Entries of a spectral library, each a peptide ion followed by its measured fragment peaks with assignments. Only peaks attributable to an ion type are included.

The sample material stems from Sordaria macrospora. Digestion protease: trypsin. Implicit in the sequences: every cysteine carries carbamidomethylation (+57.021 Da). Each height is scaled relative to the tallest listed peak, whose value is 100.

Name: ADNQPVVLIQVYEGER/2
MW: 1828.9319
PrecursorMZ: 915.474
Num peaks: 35
159.077 1 a2
169.133 2 internal PV-28
175.119 3 y1
187.071 4 b2
197.128 4 internal PV
230.077 1 internal DN
243.109 9 internal NQ
283.103 4 b3-18
296.197 5 internal PVV
301.114 8 b3
358.135 2 internal DNQ
361.182 6 y3
409.280 3 internal PVVL
411.165 2 b4-18
412.145 4 b4-17
429.172 8 b4
490.226 3 y4
522.364 1 internal PVVLI
526.227 2 b5
608.267 3 b6-17
625.298 2 b6
653.288 8 y5
707.337 2 b7-17
724.367 3 b7
752.359 8 y6
820.415 1 b8-17
837.451 2 b8
862.411 2 y7-18
880.415 19 y7
993.500 26 y8
1106.584 41 y9
1205.652 31 y10
1304.718 10 y11
1384.747 2 y12-17
1401.773 100 y12
Confidence: almost certain

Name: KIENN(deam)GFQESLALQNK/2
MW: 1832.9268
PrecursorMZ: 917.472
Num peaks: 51
129.102 38 y1-18
130.087 2 y1-17
147.112 4 y1
185.128 2 internal LA
224.176 2 b2-18
225.160 1 b2-17
226.082 2 internal EN-18
242.150 3 internal LQ
242.187 5 b2
243.109 1 internal QN
244.094 1 internal EN
244.130 4 y2-17
261.156 27 y2
313.190 1 internal ALQ
353.220 4 b3-18
372.187 16 y3-17
389.213 13 y3
468.249 6 b4-17
485.271 9 b4
502.300 16 y4
556.310 1 y5-17
573.335 18 y5
582.292 2 b5-18
583.277 5 b5-17
600.299 25 b5
686.421 6 y6
773.454 12 y7
902.496 8 y8
908.963 2 precursor-17^2
915.434 1 b8-17
932.437 2 b8
1013.527 6 y9-17
1030.552 3 y9
1061.500 2 b9
1130.508 2 b10-18
1131.500 4 b10-17
1177.610 3 y10
1217.623 2 y11-17
1234.643 28 y11
1244.589 3 b11-17
1261.606 2 b11
1304.653 4 a12
1315.620 6 b12-17
1332.653 9 b12
1349.672 11 y12
1350.675 12 y12 isotope
1428.705 4 b13-17
1445.740 6 b13
1463.718 5 y13
1688.823 2 y15-17
1833.932 100 precursor
Confidence: almost certain

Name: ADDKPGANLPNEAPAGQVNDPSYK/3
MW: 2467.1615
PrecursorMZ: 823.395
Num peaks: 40
212.102 11 internal PN
226.118 6 internal PGA
244.094 2 internal NE
244.130 3 internal DK
310.175 3 y2
315.130 2 internal NEA
323.133 3 internal PNE-18
340.159 2 internal PGAN
341.144 16 internal PNE
354.176 5 internal PAGQ
369.177 1 internal EAPA
397.208 1 y3
412.181 15 b4-18
430.192 1 b4
453.245 12 internal PGANL
476.250 3 y4-18
494.260 43 y4
609.282 1 y5
647.303 1 b13^2
655.304 4 b7
723.330 13 y6
769.343 6 b8
805.357 1 y7-17
854.433 2 a9
864.420 7 b9-18
865.406 11 b9-17
882.429 27 b9
950.442 3 y8
1007.476 26 y9
1078.507 11 y10
1093.507 3 b11
1157.543 1 y11-18
1158.535 5 y11-17
1175.566 100 y11
1222.564 9 b12
1246.596 7 y12
1275.590 1 b13-18
1276.578 4 b13-17
1293.607 18 b13
1375.627 1 y13
Confidence: almost certain

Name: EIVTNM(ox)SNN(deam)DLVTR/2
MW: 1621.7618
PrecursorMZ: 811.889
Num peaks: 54
173.129 8 internal VT-28
175.119 21 y1
183.113 3 internal VT-18
198.088 2 internal TN-18
201.123 17 internal VT
213.159 2 internal IV
215.139 85 a2
216.098 14 internal TN
225.123 13 b2-18
243.133 77 b2
259.139 2 y2-17
262.085 10 internal NM(ox)
276.167 51 y2
297.155 8 internal VTN-18
315.166 7 internal VTN
324.192 16 b3-18
342.200 16 b3
363.133 8 internal TNM(ox)
375.235 23 y3
425.238 15 b4-18
443.248 4 b4
450.163 2 internal TNM(ox)S
462.201 3 internal VTNM(ox)
488.318 38 y4
533.745 4 y9^2
582.247 3 y10-17^2
590.766 10 y10^2
603.345 59 y5
609.293 3 y11-64^2
641.292 8 y11^2
681.825 3 y12-18^2
682.307 5 y12-17^2
686.310 9 b6-18
687.296 3 b6-17
690.817 4 y12^2
700.362 5 y6-18
704.326 3 b6
718.374 54 y6
815.383 7 y7-17
832.413 50 y7
841.402 3 b8-64
901.430 11 y8-18
902.417 10 y8-17
919.446 100 y8
1002.481 27 y9-64
1048.478 6 y9-18
1066.484 42 y9
1116.532 33 y10-64
1163.497 7 y10-17
1180.524 41 y10
1217.576 46 y11-64
1263.553 9 y11-18
1264.533 10 y11-17
1281.570 63 y11
Confidence: almost certain

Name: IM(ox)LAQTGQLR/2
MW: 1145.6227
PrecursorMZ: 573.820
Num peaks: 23
84.045 6 immonium Q-17
86.097 87 immonium L/I
101.072 4 immonium Q
175.119 21 y1
197.129 26 b2-64
233.132 18 a2
261.127 84 b2
288.203 4 y2
310.214 5 b3-64
332.164 10 internal M(ox)LA
374.211 29 b3
417.253 2 a4
445.246 6 b4
473.284 19 y4
485.277 3 y9-64^2
517.275 5 y9^2
541.823 14 precursor-64^2
684.378 5 y6-18
685.365 7 y6-17
702.390 62 y6
756.401 5 y7-17
773.427 100 y7
969.553 5 y9-64
Confidence: almost certain